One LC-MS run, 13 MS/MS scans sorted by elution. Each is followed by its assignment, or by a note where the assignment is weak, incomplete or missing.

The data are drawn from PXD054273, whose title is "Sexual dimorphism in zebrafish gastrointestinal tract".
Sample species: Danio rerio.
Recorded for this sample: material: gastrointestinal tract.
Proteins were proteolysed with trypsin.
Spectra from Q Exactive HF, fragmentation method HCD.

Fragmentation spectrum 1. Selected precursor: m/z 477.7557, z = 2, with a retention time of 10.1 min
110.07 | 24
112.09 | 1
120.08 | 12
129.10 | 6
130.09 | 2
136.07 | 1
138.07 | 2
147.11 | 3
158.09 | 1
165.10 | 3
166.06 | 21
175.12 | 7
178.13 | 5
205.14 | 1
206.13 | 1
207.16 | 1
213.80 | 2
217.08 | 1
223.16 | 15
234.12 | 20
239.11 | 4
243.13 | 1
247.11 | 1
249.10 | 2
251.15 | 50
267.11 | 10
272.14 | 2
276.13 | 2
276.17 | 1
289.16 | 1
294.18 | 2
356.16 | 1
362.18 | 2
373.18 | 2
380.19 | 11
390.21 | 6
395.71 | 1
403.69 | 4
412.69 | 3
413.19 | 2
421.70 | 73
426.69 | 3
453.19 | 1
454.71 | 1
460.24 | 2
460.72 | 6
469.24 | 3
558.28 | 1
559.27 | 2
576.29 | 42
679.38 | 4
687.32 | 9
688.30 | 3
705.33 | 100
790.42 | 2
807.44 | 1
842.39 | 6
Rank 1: FQEQFKK
Probability: 55%
Other contenders: FKNDVGFK 5%; other 40%
Ions assigned (first sequence): 147.11 (y1), 679.38 (y5), 807.44 (y6), 276.13 (b2), 129.10 (y1-H2O), 130.09 (y1-NH3), 790.42 (y6-NH3), 395.71 (y6-NH3++), 469.24 (precursor-NH3++), 120.08 (imm F)

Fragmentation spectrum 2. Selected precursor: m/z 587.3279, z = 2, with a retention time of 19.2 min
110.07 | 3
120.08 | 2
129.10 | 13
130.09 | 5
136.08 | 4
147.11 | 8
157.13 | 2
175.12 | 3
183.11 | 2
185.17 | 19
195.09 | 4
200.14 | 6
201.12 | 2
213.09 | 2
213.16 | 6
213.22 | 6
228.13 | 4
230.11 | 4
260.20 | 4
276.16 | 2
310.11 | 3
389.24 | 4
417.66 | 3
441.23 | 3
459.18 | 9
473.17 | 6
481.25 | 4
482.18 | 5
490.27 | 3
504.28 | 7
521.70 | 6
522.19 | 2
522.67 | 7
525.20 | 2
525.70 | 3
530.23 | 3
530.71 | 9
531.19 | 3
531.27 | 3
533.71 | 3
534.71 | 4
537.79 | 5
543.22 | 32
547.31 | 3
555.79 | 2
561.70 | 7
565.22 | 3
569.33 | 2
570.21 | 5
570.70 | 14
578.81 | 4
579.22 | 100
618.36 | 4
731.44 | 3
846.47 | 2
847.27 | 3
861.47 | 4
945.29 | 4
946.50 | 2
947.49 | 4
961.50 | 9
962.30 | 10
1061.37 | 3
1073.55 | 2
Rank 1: VLDDIKESVR
Probability: 90%
Ions assigned: 175.12 (y1), 618.36 (y5), 731.44 (y6), 846.47 (y7), 961.50 (y8), 481.25 (y8++), 537.79 (y9++), 213.16 (b2), 185.17 (a2), 578.81 (precursor-NH3++)

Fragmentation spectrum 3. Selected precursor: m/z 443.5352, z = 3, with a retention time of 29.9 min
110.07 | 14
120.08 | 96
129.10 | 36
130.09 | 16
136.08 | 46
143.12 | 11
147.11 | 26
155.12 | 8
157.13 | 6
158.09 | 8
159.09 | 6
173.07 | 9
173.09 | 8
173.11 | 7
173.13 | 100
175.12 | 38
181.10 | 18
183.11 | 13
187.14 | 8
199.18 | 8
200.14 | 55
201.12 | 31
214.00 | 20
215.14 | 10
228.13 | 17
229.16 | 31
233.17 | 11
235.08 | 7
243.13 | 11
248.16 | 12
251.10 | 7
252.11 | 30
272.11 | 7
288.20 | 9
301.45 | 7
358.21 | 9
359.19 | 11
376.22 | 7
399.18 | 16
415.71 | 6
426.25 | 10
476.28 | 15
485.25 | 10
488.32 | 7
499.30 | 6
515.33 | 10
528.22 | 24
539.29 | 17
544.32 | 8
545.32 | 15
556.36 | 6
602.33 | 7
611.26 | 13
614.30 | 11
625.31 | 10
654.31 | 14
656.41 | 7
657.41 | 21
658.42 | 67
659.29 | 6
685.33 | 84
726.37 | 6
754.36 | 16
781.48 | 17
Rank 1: NHFEFDYQTK
Probability: 99%
Ions assigned: 147.11 (y1), 248.16 (y2), 376.22 (y3), 539.29 (y4), 654.31 (y5), 252.11 (b2), 399.18 (b3), 528.22 (b4), 129.10 (y1-H2O), 130.09 (y1-NH3), 358.21 (y3-H2O), 359.19 (y3-NH3), 235.08 (b2-NH3), 110.07 (imm H), 120.08 (imm F), 136.08 (imm Y)

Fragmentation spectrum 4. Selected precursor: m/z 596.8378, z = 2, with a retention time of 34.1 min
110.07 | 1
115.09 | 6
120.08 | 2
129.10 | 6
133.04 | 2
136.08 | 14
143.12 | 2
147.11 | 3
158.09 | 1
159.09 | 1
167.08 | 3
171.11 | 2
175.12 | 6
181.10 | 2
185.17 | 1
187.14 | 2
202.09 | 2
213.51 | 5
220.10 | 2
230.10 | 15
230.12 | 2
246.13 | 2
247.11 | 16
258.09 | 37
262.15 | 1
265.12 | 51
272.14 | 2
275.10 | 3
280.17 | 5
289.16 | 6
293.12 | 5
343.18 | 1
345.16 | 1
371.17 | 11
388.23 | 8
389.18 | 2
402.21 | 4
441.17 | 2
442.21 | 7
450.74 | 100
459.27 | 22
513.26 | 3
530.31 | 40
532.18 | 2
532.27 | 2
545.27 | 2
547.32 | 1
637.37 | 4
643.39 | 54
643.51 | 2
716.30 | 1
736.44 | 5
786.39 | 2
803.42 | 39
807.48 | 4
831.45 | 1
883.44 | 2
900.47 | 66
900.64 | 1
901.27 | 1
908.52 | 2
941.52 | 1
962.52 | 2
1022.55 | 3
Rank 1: VANTAVYLVSR
Probability: 90%
Ions assigned: 175.12 (y1), 262.15 (y2), 637.37 (y5), 736.44 (y6), 807.48 (y7), 908.52 (y8), 1022.55 (y9), 171.11 (b2), 158.09 (y1-NH3), 143.12 (a2), 136.08 (imm Y)
Apparently also in the isolation window: EYPC[Carbamidomethyl]LAAVNR (2+, m/z 596.79): 289.16 (y2), 293.12 (b2), 388.23 (y3), 459.27 (y4), 530.31 (y5), 643.39 (y6), 803.42 (y7), 900.47 (y8)

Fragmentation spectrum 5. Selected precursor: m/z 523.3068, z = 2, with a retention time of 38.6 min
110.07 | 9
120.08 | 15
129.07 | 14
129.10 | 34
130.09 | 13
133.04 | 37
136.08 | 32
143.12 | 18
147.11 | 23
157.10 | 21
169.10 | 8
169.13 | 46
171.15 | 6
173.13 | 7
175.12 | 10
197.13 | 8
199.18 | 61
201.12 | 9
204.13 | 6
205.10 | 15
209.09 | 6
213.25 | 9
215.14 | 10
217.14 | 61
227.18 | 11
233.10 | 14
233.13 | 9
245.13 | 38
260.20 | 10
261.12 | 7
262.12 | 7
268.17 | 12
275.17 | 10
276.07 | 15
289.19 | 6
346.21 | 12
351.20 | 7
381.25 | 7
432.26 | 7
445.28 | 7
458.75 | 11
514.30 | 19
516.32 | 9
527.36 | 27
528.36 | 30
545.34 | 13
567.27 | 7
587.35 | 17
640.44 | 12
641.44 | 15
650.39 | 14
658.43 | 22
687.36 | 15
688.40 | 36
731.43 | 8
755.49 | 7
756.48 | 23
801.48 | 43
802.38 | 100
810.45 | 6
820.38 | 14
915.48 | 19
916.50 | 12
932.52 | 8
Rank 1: LMLTAAVAAGK
Probability: 99%
Ions assigned: 147.11 (y1), 204.13 (y2), 275.17 (y3), 346.21 (y4), 445.28 (y5), 516.32 (y6), 587.35 (y7), 688.40 (y8), 801.48 (y9), 932.52 (y10), 245.13 (b2), 129.10 (y1-H2O), 130.09 (y1-NH3), 217.14 (a2), 514.30 (precursor-H2O++)

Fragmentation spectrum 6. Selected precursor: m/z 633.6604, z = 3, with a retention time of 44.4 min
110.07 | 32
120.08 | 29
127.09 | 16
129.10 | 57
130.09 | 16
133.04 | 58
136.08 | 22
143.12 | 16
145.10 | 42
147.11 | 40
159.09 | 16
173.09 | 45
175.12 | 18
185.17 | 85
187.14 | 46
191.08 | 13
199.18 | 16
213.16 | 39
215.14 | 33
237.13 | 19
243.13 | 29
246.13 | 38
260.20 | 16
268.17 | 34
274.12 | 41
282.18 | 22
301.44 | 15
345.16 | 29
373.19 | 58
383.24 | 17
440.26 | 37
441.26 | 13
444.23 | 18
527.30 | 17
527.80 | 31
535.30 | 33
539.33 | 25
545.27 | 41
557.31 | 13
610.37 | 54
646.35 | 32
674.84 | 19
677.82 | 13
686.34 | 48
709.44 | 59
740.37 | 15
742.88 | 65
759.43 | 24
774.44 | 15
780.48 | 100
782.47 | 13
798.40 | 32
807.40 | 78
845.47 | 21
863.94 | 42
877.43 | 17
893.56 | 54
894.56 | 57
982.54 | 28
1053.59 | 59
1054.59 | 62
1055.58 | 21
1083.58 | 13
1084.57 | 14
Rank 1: ATIELC[Carbamidomethyl]QTHATDINALK
Probability: 99%
Ions assigned: 147.11 (y1), 260.20 (y2), 774.44 (y7), 845.47 (y8), 982.54 (y9), 1083.58 (y10), 686.34 (y12++), 742.88 (y13++), 807.40 (y14++), 863.94 (y15++), 173.09 (b2), 129.10 (y1-H2O), 130.09 (y1-NH3), 677.82 (y12-NH3++), 798.40 (y14-H2O++), 268.17 (b3-H2O), 145.10 (a2), 110.07 (imm H), 133.04 (imm C(cam))
Apparently also in the isolation window: VLC[Carbamidomethyl]LAVAVGHVK (2+, m/z 633.37): 213.16 (b2), 373.19 (b3), 383.24 (y3), 440.26 (y4), 539.33 (y5), 557.31 (b5), 610.37 (y6), 780.48 (y8), 893.56 (y9), 1053.59 (y10)

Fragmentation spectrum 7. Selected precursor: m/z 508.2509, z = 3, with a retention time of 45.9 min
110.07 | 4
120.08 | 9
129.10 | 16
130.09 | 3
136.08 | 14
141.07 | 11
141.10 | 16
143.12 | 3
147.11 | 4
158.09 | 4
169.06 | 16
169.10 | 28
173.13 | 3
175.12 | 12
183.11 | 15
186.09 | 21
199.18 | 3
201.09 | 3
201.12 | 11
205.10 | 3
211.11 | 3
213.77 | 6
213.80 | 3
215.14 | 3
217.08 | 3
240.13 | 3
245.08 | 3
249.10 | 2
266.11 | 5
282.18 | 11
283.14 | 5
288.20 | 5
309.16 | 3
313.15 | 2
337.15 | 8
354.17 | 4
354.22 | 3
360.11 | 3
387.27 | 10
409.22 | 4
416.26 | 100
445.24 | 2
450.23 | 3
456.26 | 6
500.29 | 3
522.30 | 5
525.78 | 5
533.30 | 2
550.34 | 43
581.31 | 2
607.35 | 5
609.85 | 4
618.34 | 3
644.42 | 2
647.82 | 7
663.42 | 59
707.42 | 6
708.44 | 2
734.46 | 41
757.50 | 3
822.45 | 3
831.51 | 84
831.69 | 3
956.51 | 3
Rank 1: EVDEDLDGKLSFR
Probability: 90%
Ions assigned: 175.12 (y1), 409.22 (y3), 522.30 (y4), 707.42 (y6), 354.22 (y6++), 822.45 (y7), 525.78 (y9++), 647.82 (y11++), 158.09 (y1-NH3), 581.31 (y10-H2O++), 211.11 (b2-H2O), 201.12 (a2), 120.08 (imm F)
Apparently also in the isolation window: ANPALYVLR (2+, m/z 508.80): 186.09 (b2), 283.14 (b3), 288.20 (y2), 387.27 (y3), 550.34 (y4), 663.42 (y5), 734.46 (y6), 831.51 (y7)

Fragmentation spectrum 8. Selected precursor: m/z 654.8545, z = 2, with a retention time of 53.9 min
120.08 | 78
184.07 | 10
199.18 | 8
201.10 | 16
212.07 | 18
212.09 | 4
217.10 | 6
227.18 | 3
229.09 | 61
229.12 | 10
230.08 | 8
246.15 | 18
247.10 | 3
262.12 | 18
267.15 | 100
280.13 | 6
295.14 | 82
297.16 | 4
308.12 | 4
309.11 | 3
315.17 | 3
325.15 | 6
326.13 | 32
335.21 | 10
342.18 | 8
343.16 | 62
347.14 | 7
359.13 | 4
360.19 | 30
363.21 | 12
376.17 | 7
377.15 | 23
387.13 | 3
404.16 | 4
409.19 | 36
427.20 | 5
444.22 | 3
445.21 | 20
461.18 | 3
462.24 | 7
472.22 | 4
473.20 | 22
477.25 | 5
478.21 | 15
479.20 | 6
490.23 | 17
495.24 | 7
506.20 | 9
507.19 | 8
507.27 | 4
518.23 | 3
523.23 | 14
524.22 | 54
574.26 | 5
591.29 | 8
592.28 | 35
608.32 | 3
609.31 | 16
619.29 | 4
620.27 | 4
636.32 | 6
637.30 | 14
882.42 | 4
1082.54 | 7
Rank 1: LISLYEDAGISK
Probability: 90%
Ions assigned: 360.19 (y7++), 882.42 (y8), 1082.54 (y10), 227.18 (b2), 199.18 (a2)

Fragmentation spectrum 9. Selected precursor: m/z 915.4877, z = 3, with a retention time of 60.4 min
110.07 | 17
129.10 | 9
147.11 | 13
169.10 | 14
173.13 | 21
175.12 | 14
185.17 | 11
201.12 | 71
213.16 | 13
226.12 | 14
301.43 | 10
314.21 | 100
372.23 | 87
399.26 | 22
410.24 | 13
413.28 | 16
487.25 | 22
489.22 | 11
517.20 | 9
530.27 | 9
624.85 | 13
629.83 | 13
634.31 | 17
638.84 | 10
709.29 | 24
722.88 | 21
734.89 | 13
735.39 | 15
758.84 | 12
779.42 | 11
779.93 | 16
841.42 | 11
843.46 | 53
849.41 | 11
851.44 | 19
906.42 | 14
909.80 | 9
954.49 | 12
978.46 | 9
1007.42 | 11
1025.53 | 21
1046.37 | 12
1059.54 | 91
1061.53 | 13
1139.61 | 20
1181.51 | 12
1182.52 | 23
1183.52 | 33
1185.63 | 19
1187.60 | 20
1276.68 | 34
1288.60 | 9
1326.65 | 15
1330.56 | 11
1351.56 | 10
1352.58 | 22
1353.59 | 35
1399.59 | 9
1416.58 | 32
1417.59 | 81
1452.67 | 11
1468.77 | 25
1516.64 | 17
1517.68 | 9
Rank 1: STNRPGQIVVSHPALQPFVINPC[Carbamidomethyl]GR
Probability: 90%
Ions assigned: 175.12 (y1), 489.22 (y4), 1059.54 (y9), 530.27 (y9++), 1187.60 (y10), 1468.77 (y13), 734.89 (y13++), 1139.61 (b11), 1276.68 (b12), 638.84 (b12++), 722.88 (b14++), 779.42 (b15++), 843.46 (b16++), 629.83 (b12-H2O++), 909.80 (precursor-NH3+++), 399.26 (internal-IVVS), 110.07 (imm H), 735.39 (y13++ iso1), 779.93 (b15++ iso1)
Apparently also in the isolation window: SLLVSM[Oxidation]GM[Oxidation]EDVFDPQK (2+, m/z 914.43): 147.11 (y1), 201.12 (b2), 314.21 (b3), 372.23 (y3), 413.28 (b4), 487.25 (y4), 634.31 (y5), 1181.51 (y10)

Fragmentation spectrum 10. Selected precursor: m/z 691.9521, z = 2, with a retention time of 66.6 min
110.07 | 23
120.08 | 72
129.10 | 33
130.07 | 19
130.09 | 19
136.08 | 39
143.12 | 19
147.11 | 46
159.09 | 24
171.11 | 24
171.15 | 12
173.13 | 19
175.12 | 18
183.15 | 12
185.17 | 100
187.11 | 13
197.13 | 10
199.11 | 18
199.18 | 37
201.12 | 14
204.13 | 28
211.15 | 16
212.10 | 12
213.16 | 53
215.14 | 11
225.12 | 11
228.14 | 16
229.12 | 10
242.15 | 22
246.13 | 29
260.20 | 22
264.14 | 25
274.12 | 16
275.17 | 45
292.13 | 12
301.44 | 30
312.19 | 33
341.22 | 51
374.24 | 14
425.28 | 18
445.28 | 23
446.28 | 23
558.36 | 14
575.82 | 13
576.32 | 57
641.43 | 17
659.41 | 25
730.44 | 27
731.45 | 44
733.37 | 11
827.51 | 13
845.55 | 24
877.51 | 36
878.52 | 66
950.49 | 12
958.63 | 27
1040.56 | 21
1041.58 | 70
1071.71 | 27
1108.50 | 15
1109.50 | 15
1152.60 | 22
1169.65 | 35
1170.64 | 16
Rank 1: TPLLLSIKVSAIK
Probability: 99%
Ions assigned: 147.11 (y1), 260.20 (y2), 845.55 (y8), 958.63 (y9), 1071.71 (y10), 641.43 (y12++), 199.11 (b2), 312.19 (b3), 425.28 (b4), 129.10 (y1-H2O), 130.09 (y1-NH3), 171.11 (a2)
Apparently also in the isolation window: VIQYFATIAVAGK (2+, m/z 690.90): 204.13 (y2), 213.16 (b2), 275.17 (y3), 341.22 (b3), 445.28 (y5), 558.36 (y6), 659.41 (y7), 730.44 (y8), 877.51 (y9)

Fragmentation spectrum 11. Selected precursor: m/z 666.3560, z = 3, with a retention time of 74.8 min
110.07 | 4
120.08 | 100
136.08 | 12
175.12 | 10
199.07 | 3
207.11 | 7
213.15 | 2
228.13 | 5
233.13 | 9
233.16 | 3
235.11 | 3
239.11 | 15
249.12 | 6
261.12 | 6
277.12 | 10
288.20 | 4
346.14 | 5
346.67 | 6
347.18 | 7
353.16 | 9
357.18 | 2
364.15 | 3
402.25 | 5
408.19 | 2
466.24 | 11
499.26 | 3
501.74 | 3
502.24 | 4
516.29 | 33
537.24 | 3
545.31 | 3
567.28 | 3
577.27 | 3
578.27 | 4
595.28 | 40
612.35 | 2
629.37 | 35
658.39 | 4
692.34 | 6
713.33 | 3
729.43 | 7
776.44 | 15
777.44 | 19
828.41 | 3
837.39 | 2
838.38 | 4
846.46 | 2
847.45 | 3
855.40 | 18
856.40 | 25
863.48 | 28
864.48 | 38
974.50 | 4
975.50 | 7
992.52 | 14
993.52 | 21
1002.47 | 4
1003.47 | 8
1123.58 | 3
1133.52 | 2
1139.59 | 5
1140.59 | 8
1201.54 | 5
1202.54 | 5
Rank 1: LEGIQDEIEQIALELQR
Probability: 90%
Ions assigned: 175.12 (y1), 545.31 (y4), 658.39 (y5), 729.43 (y6)

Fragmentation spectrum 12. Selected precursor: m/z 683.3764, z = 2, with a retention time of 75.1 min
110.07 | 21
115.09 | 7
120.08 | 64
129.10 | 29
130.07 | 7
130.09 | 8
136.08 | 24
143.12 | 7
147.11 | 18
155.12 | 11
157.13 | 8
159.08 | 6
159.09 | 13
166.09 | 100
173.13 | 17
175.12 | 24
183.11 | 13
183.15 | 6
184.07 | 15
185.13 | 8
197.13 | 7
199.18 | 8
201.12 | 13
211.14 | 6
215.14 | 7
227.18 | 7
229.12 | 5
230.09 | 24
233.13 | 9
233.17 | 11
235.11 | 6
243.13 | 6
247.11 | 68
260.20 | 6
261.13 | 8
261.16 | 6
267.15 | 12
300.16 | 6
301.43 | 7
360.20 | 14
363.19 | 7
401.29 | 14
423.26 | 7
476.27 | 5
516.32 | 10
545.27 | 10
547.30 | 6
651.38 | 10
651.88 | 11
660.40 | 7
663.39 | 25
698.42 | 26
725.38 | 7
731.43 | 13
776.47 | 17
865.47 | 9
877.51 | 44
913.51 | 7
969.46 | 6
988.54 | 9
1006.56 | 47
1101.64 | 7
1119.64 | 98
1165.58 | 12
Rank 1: VM[Oxidation]LETIFDLLR
Probability: 99%
Ions assigned: 175.12 (y1), 401.29 (y3), 516.32 (y4), 663.39 (y5), 776.47 (y6), 877.51 (y7), 1006.56 (y8), 1119.64 (y9), 247.11 (b2), 360.20 (b3), 988.54 (y8-H2O), 1101.64 (y9-H2O), 183.11 (b2-CH4SO), 651.38 (precursor-CH4SO++), 197.13 (internal-TI-H2O), 199.18 (internal-LL-CO), 201.12 (internal-DL-CO), 215.14 (internal-TI), 227.18 (internal-LL), 229.12 (internal-DL), 233.13 (internal-M[Oxidation]L-CO), 243.13 (internal-LE), 261.13 (internal-M[Oxidation]L), 120.08 (imm F), 651.88 (precursor-CH4SO++ iso1)

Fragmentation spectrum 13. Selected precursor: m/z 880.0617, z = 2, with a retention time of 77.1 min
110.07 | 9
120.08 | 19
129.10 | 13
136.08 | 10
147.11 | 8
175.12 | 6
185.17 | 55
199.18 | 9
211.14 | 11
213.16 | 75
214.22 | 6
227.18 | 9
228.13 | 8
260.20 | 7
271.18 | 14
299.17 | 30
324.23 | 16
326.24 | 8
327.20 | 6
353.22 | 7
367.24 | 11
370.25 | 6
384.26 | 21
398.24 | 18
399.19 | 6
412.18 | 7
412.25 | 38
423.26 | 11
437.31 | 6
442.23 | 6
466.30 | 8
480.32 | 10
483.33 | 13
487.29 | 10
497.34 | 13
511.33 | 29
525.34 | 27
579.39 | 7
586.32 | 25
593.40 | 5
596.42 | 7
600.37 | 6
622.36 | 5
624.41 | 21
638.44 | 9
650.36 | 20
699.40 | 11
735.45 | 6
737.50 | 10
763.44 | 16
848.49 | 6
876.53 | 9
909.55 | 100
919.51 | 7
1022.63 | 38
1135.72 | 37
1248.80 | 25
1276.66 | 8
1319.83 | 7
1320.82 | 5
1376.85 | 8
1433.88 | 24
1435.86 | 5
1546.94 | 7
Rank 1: VLLGGALLIPLIYYIK
Probability: 99%
Ions assigned: 147.11 (y1), 260.20 (y2), 423.26 (y3), 586.32 (y4), 699.40 (y5), 909.55 (y7), 1022.63 (y8), 1135.72 (y9), 1248.80 (y10), 1319.83 (y11), 1376.85 (y12), 1433.88 (y13), 213.16 (b2), 326.24 (b3), 511.33 (b6), 624.41 (b7), 737.50 (b8), 129.10 (y1-H2O), 185.17 (a2), 483.33 (a6), 596.42 (a7), 199.18 (internal-LL-CO), 211.14 (internal-IP), 227.18 (internal-LL), 228.13 (internal-LGG), 299.17 (internal-LGGA), 324.23 (internal-LIP), 437.31 (internal-LLIP), 487.29 (internal-PLIY), 650.36 (internal-PLIYY), 763.44 (internal-PLIYYI), 136.08 (imm Y)